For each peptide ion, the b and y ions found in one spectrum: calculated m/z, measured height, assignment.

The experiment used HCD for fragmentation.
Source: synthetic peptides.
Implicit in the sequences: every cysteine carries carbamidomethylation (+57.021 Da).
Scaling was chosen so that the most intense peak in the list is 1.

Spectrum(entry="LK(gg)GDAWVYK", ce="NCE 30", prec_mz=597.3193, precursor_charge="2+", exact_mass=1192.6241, mz_values=np.array([147.113, 310.176, 356.229, 393.201, 409.245, 528.278, 540.777, 595.324, 599.315, 666.361, 781.388, 785.394, 838.409, 884.462, 1047.526, 1080.547]), intensity_values=np.array([0.19, 0.42, 0.11, 0.01, 0.12, 0.03, 0.40, 0.05, 0.04, 0.13, 0.07, 0.13, 1.00, 0.17, 0.03, 0.14]), label=["y1", "y2", "b2", "b6^2", "y3", "b4", "y8^2", "y4", "b5", "y5", "y6", "b6", "y7", "b7", "b8", "y8"])

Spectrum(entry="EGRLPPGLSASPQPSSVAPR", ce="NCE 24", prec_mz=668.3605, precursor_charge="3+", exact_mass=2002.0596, mz_values=np.array([272.172, 277.158, 343.172, 343.209, 357.201, 410.737, 421.230, 442.277, 454.253, 456.257, 469.756, 489.772, 513.272, 529.309, 533.288, 553.309, 581.814, 592.307, 616.341, 645.844, 707.383, 713.394, 774.412, 820.468, 841.453, 866.455, 907.500, 938.505, 978.537, 1025.537, 1065.569, 1096.575, 1183.607, 1290.680]), intensity_values=np.array([0.05, 0.01, 0.02, 0.06, 0.23, 0.12, 0.01, 0.02, 0.16, 0.07, 1.00, 0.20, 0.21, 0.04, 0.42, 0.02, 0.03, 0.02, 0.05, 0.17, 0.04, 0.92, 0.04, 0.15, 0.08, 0.02, 0.07, 0.79, 0.17, 0.11, 0.56, 0.03, 0.02, 0.08]), label=["y2", "b5^2", "b3", "y3", "y7^2", "b8^2", "y8^2", "y4", "b9^2", "b4", "y9^2", "b10^2", "y10^2", "y5", "b11^2", "b5", "b12^2", "y12^2", "y6", "b13^2", "b7", "y7", "y16^2", "b8", "y8", "b18^2", "b9", "y9", "b10", "y10", "b11", "y11", "y12", "b13"])

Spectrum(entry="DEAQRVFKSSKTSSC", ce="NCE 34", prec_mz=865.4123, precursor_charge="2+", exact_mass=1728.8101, mz_values=np.array([179.048, 245.077, 266.081, 316.114, 353.113, 444.173, 454.160, 487.756, 531.272, 565.779, 574.788, 582.255, 600.274, 638.836, 643.830, 669.287, 689.360, 699.342, 707.859, 732.876, 743.378, 756.319, 776.392, 807.899, 846.410, 884.414, 974.505, 1031.483, 1061.537, 1130.551, 1148.569, 1276.664, 1286.652, 1377.712, 1414.711, 1485.748]), intensity_values=np.array([0.91, 0.54, 0.91, 0.18, 0.22, 0.05, 0.25, 0.01, 0.13, 0.08, 0.12, 0.33, 0.55, 1.00, 0.04, 0.28, 0.58, 0.39, 0.04, 0.46, 0.36, 0.37, 0.51, 0.34, 0.64, 0.18, 0.79, 0.13, 0.18, 0.18, 0.21, 0.51, 0.04, 0.04, 0.01, 0.01]), label=["y1", "b2", "y2", "b3", "y3", "b4", "y4", "b8^2", "b9^2", "y10^2", "b10^2", "y5", "b5", "b11^2", "y11^2", "y6", "b12^2", "b6", "y12^2", "b13^2", "y13^2", "y7", "b14^2", "y14^2", "b7", "y8", "b8", "y9", "b9", "y10", "b10", "b11", "y11", "b12", "y12", "y13"])

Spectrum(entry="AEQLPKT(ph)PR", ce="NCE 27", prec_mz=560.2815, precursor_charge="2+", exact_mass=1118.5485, mz_values=np.array([175.119, 201.087, 272.172, 329.146, 442.230, 460.242, 524.763, 581.281, 667.377, 678.333, 791.418, 848.391]), intensity_values=np.array([0.04, 0.08, 1.00, 0.41, 0.10, 0.12, 0.03, 0.02, 0.03, 0.62, 0.11, 0.21]), label=["y1", "b2", "y2", "b3", "b4", "y7^2", "y8^2", "y4", "b6", "y5", "y6", "b7"])

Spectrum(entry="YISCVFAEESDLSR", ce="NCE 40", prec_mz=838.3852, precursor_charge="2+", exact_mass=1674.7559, mz_values=np.array([175.119, 262.151, 277.155, 364.187, 375.235, 490.262, 577.294, 706.337, 835.379, 906.416, 1053.485, 1152.553, 1312.584, 1399.616]), intensity_values=np.array([0.65, 0.19, 0.48, 0.10, 1.00, 0.10, 0.38, 0.32, 0.27, 0.55, 0.99, 0.32, 0.12, 0.42]), label=["y1", "y2", "b2", "b3", "y3", "y4", "y5", "y6", "y7", "y8", "y9", "y10", "y11", "y12"])

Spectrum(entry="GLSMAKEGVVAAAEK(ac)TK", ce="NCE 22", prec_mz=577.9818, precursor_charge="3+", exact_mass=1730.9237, mz_values=np.array([147.113, 171.113, 258.145, 345.195, 380.714, 430.248, 437.229, 486.763, 508.293, 522.281, 547.309, 557.800, 593.318, 618.346, 636.862, 672.380, 689.383, 737.900, 760.420, 781.416, 859.488, 873.450, 972.518]), intensity_values=np.array([0.12, 0.21, 0.07, 0.09, 0.29, 0.33, 0.28, 0.49, 0.09, 0.68, 0.51, 0.41, 0.06, 0.94, 0.07, 0.11, 0.99, 0.07, 0.95, 1.00, 0.10, 0.95, 0.39]), label=["y1", "b2", "b3", "y6^2", "y7^2", "y8^2", "b9^2", "b10^2", "y10^2", "b11^2", "y4", "b12^2", "b13^2", "y5", "y12^2", "y13^2", "y6", "y14^2", "y7", "y15^2", "y8", "b9", "b10"])

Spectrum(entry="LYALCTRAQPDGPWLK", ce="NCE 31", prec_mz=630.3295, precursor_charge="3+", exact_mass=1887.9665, mz_values=np.array([147.113, 260.197, 277.155, 348.192, 406.719, 543.329, 600.350, 634.841, 714.856, 771.398, 806.917, 812.430, 888.448, 1011.526, 1077.551]), intensity_values=np.array([0.09, 0.08, 0.28, 0.13, 0.01, 0.03, 0.27, 0.06, 0.27, 0.32, 1.00, 0.15, 0.30, 0.02, 0.02]), label=["y1", "y2", "b2", "b3", "y7^2", "y4", "y5", "y11^2", "y12^2", "y13^2", "y14^2", "y7", "y15^2", "y9", "b9"])

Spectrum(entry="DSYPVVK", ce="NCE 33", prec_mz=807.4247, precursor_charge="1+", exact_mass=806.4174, mz_values=np.array([147.113, 203.066, 246.181, 345.250, 366.130, 442.302, 463.182, 562.251, 605.366, 661.319, 692.398]), intensity_values=np.array([0.07, 0.03, 0.44, 0.05, 0.16, 1.00, 0.37, 0.15, 0.09, 0.02, 0.06]), label=["y1", "b2", "y2", "y3", "b3", "y4", "b4", "b5", "y5", "b6", "y6"])

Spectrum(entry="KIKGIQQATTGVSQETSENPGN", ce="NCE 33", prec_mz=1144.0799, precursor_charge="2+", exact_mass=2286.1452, mz_values=np.array([133.061, 190.082, 242.186, 287.135, 370.281, 401.178, 540.387, 617.253, 668.445, 718.300, 720.912, 785.433, 796.504, 835.957, 867.541, 943.995, 968.589, 1001.016, 1069.636, 1126.658, 1225.726, 1312.758, 1440.817]), intensity_values=np.array([0.03, 0.05, 0.04, 1.00, 0.03, 0.18, 0.06, 0.02, 0.05, 0.02, 0.02, 0.05, 0.06, 0.03, 0.10, 0.03, 0.06, 0.13, 0.05, 0.03, 0.12, 0.02, 0.02]), label=["y1", "y2", "b2", "y3", "b3", "y4", "b5", "y6", "b6", "y7", "b14^2", "b15^2", "b7", "b16^2", "b8", "b18^2", "b9", "b19^2", "b10", "b11", "b12", "b13", "b14"])